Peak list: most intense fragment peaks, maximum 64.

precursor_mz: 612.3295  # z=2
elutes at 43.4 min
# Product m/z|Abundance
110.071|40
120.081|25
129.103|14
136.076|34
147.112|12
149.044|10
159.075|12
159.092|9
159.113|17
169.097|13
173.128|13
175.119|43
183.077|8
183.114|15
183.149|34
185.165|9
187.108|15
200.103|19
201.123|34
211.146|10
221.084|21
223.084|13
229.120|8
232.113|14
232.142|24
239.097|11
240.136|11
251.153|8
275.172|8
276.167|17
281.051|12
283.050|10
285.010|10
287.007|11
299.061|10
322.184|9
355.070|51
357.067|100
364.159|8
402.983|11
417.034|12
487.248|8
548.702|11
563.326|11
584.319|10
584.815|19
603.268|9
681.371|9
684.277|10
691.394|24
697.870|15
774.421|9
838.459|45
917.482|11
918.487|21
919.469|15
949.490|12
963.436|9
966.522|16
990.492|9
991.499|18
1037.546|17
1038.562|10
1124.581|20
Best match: VSAQFQQLFR - secure
Mods: none; Chemical formula: C56H86N16O15; Calculated monoisotopic mass: 1222.6459 Da; Error: -1.2 ppm; Explained intensity: 25%; Bond coverage: 8 of 9; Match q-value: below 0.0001
What each peak is:
120.081: imm F
159.113: a2
169.097: b2-H2O
175.119: y1
187.108: b2
240.136: b3-H2O
322.184: y2
563.326: y4
691.394: y5
838.459: y6
949.490: y7-NH3
966.522: y7
1037.546: y8
1124.581: y9

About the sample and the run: This one is from Bos taurus. The sample: strain: Holstein; material: rumen epithelium. Enzymatic digestion was performed using trypsin. Fragmentation: HCD; instrument: Q Exactive HF.